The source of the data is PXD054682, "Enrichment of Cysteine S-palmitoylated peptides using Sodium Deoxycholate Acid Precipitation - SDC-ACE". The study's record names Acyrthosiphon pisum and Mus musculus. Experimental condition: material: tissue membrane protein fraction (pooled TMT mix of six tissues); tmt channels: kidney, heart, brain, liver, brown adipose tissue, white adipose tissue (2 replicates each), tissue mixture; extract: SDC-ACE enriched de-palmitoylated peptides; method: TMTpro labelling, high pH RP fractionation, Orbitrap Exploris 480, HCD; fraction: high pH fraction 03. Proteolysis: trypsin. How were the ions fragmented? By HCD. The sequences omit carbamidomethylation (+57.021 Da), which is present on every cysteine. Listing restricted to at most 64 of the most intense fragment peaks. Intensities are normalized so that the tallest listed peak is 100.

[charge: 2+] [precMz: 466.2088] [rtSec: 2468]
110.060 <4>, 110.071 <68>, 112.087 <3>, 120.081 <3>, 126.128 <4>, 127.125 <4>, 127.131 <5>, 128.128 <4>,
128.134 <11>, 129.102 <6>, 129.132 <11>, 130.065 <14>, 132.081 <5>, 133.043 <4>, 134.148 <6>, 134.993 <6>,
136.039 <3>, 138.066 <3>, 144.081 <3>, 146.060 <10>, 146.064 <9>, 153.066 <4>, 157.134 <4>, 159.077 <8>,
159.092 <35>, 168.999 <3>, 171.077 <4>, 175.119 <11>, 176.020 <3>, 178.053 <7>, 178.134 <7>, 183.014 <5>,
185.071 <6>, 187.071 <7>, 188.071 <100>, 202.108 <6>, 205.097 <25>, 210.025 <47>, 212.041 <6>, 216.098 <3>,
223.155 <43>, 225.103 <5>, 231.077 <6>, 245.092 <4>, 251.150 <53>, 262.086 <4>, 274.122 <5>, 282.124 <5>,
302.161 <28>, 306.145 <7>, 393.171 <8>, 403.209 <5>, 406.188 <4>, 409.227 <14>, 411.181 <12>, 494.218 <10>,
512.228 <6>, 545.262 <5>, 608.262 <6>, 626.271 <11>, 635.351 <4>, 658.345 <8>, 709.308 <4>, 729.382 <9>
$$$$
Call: HLCTNTW
Certainty: 0.98
Competing matches: n/a
PTMs: only the fixed ones; Precursor mass error: +1.4 ppm; Backbone bonds with an ion: 5 of 6; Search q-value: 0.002; Specificity: one end was not made by the enzyme; Order not shown by the fragments: H1-L2
Fragment annotation: imm(H) at 110.071; b2 at 251.150; a2 at 223.155; imm(W) at 159.092; y1 at 205.097; b3 at 411.181; b5 at 626.271; b4-H2O at 494.218; b3-H2O at 393.171; y2 at 306.145; b5-H2O at 608.262; b4 at 512.228; imm(C(cam)) at 133.043; b6-H2O at 709.308